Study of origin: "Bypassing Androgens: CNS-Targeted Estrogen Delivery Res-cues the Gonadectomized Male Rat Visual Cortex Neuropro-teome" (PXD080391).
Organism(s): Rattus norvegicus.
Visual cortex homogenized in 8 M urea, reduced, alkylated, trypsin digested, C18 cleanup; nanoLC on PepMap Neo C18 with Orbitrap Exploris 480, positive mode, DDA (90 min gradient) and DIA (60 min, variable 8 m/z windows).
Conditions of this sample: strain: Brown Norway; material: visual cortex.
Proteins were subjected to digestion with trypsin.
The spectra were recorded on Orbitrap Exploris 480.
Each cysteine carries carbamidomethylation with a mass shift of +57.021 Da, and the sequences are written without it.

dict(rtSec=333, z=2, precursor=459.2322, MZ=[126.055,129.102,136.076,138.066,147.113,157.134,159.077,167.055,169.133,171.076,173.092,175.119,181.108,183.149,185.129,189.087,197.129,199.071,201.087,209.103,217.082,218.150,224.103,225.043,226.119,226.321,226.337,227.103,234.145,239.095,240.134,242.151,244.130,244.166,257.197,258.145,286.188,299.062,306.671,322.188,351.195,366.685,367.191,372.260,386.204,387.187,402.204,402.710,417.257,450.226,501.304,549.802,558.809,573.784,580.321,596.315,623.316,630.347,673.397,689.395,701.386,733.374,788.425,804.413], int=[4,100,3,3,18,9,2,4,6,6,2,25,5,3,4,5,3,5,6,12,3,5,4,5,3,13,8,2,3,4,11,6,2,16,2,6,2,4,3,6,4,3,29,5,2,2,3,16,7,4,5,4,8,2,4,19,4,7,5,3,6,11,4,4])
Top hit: ESAEEKPK, very high
Modified residues: none
Molecular formula: C38H64N10O16
Monoisotopic mass: 916.4502 Da
Error: -0.4 ppm
Cleavages seen: 6 of 7
Protein match: Brain acid soluble protein 1 (Basp1, Q05175)
Location: 53-60
Protein's organism: Rattus norvegicus
Precursor neutral mass: 916.450 Da
Order not shown by the fragments: E1-S2
Peak annotations: y1-H2O at 129.102; y1 at 147.113; a2 at 189.087; b2-H2O at 199.071; b2 at 217.082; y4-H2O^2+ at 242.151; y2 at 244.166; y5-H2O^2+ at 306.671; y6^2+ at 351.195; y3 at 372.260; precursor-H2O^2+ at 450.226; y4 at 501.304; y5 at 630.347; y6 at 701.386